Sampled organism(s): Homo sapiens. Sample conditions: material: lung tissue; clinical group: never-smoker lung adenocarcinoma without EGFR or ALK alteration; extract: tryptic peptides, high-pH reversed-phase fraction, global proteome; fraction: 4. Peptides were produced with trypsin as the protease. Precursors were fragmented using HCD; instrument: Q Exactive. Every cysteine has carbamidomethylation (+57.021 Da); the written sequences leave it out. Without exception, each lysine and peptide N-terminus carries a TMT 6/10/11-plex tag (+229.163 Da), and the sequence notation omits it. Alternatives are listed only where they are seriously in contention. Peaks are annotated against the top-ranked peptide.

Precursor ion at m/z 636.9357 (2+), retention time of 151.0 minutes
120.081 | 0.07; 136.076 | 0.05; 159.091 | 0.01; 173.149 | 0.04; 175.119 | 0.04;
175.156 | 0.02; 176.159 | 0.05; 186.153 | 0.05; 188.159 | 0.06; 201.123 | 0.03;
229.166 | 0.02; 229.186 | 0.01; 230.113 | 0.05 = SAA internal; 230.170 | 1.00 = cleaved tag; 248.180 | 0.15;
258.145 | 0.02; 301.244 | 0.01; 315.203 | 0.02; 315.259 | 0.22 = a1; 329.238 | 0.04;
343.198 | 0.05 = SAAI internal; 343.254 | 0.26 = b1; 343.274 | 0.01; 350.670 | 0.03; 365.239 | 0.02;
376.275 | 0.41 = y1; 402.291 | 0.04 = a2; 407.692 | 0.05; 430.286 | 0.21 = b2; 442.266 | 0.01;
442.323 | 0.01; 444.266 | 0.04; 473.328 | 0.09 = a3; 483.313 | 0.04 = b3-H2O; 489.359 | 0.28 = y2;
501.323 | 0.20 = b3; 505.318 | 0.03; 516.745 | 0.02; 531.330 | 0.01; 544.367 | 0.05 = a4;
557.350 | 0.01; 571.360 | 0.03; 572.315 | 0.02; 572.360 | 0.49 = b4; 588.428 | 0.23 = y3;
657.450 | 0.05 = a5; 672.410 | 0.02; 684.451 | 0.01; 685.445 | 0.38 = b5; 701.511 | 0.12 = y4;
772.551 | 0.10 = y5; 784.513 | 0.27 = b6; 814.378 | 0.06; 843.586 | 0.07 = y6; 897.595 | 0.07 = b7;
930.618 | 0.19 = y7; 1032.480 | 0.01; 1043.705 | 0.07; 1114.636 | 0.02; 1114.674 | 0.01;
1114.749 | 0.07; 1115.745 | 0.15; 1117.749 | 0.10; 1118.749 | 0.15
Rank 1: LSAAIVLK
Confidence: confident, 99%
Elemental formula: C54[13C]8H111N11[15N]2O14 | Monoisotopic mass: 1271.8583 Da | Error: -1.1 ppm | Share of listed intensity explained: 74% | Bonds covered: 7 of 7 | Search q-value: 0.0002 | Organism: Homo sapiens | Neutral mass: 1271.857 Da | Order not shown by the fragments: none